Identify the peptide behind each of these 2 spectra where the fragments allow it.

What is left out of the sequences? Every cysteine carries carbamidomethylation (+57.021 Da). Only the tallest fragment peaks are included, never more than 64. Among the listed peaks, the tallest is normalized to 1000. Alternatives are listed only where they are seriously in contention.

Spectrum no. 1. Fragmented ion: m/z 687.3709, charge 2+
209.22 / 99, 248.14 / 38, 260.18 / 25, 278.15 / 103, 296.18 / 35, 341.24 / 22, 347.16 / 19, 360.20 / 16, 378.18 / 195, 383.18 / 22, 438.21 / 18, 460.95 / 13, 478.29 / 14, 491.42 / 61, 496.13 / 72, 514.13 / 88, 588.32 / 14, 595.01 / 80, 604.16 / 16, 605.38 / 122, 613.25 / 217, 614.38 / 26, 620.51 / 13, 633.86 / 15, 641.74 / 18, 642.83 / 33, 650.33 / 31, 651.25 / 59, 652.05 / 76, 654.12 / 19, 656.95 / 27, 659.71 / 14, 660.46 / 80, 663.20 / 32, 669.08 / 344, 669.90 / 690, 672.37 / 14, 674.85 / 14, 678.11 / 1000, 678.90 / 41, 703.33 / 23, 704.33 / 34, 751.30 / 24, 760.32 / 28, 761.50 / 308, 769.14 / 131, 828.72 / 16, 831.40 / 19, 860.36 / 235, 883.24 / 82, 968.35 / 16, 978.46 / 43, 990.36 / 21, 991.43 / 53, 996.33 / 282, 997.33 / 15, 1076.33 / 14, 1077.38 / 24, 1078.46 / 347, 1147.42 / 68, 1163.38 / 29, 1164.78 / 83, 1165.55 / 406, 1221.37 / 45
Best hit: RAAEIYGVTHTR
Confidence: 0.30
Close rivals: anything else [0.70]
Peak annotations: 496.13 (y4-H2O+); 514.13 (y4+); 613.25 (y5+); 614.38 (y5+ iso1); 669.90 (y6+); 678.11 (prec-H2O++); 704.33 (b6+); 761.50 (b7+); 860.36 (b8+)

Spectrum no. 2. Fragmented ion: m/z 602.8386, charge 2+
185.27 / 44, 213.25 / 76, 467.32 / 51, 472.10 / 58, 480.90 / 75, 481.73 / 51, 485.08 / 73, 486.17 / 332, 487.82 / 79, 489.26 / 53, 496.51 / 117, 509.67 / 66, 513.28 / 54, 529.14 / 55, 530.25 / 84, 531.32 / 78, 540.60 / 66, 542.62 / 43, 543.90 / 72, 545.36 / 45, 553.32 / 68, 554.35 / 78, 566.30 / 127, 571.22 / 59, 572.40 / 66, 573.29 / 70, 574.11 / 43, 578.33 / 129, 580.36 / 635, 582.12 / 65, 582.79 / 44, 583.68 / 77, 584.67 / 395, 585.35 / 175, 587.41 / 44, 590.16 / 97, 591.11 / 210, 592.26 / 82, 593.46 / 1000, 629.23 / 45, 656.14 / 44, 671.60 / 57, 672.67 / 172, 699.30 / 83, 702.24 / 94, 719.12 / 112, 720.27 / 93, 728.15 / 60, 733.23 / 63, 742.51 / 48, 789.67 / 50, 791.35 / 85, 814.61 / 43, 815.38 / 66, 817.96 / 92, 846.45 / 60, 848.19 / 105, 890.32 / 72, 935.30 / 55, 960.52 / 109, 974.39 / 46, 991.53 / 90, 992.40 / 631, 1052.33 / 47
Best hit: no confident match

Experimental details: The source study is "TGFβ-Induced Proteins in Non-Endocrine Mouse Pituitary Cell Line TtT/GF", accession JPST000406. Derived from Mus musculus. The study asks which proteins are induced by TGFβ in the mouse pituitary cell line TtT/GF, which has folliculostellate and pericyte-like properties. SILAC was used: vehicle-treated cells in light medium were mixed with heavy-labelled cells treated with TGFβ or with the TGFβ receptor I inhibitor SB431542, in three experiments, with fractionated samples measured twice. The proteins underwent trypsin digestion. Instrument = LTQ Orbitrap. Expect fragment mass errors of up to 0.5 m/z.